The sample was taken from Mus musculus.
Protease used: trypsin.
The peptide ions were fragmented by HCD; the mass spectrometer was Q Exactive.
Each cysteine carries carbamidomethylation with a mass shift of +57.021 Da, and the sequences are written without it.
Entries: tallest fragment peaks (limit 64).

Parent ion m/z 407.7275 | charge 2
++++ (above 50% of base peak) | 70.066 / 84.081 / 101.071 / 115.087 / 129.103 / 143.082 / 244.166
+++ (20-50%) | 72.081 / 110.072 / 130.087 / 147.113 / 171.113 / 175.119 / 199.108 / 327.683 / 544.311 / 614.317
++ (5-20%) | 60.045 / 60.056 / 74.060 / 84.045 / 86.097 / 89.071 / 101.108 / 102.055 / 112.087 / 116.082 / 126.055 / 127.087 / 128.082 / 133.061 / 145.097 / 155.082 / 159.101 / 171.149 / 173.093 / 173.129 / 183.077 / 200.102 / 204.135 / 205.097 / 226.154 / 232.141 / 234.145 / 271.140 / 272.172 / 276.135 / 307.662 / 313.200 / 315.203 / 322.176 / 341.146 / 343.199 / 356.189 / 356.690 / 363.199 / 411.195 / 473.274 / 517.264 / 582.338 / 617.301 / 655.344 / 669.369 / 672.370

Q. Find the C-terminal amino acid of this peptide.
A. K, that is, lysine.

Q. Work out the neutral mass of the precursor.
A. That works out to 813.440 Da: (m/z − 1.00728) × 2.

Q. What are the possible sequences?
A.
  AAQASAAPK (confidence 0.99)

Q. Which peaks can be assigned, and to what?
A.
* 60.045 = immonium S
* 70.066 = immonium P
* 84.045 = immonium Q-NH3
* 84.081 = immonium K-NH3
* 101.071 = immonium Q
* 101.108 = immonium K
* 115.087 = a2
* 129.103 = y1-H2O
* 130.087 = y1-NH3
* 143.082 = b2
* 147.113 = y1
* 200.102 = int. AQ
* 226.154 = y2-H2O
* 244.166 = y2
* 271.140 = b3
* 315.203 = y3
* 327.683 = y7-H2O++
* 363.199 = y8-H2O++
* 411.195 = b5-H2O
* 473.274 = y5
* 544.311 = y6
* 655.344 = y7-NH3
* 672.370 = y7

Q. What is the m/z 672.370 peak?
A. The peak at m/z 672.370 belongs to y7, i.e. the last 7 residues (QASAAPK), charge 1+.